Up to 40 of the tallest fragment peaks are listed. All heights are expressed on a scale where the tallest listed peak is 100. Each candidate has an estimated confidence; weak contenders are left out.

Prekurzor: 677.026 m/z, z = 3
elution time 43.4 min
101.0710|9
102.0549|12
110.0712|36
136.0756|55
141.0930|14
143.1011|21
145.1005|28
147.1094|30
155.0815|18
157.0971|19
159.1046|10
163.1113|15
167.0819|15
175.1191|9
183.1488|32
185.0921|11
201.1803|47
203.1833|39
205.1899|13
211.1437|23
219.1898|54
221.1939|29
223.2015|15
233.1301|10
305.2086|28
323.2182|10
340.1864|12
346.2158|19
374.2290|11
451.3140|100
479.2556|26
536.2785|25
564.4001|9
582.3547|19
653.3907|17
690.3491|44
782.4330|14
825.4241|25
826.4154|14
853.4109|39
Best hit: [+304.2054]-C[+71.0371]GPGYPSPLEAMK[+304.2054]
Certainty: fairly confident
PTMs: an iTRAQ 8-plex tag on the N-terminus, propionamide on C1 and an iTRAQ 8-plex tag on K13
Theoretical neutral mass: 2028.0634 Da
Matched intensity: 40%
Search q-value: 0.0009
Observed mass: 2028.056 Da
Peaks accounted for:
y1 451.3140
y2 582.3547
y3 653.3907
y4 782.4330
b1 479.2556
b2 536.2785
b4 690.3491
b5 853.4109
PLE internal 340.1864
Imm-E 102.0549
Imm-Y 136.0756
whole tag 305.2086

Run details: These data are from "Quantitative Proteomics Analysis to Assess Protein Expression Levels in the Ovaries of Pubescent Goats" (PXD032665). Species sampled: Capra hircus. Sample details: strain: Anhui white goat; material: ovary; itraq mix: prepubertal and pubertal ovaries. Cleaved with trypsin. Note that the instrument was Q Exactive HF.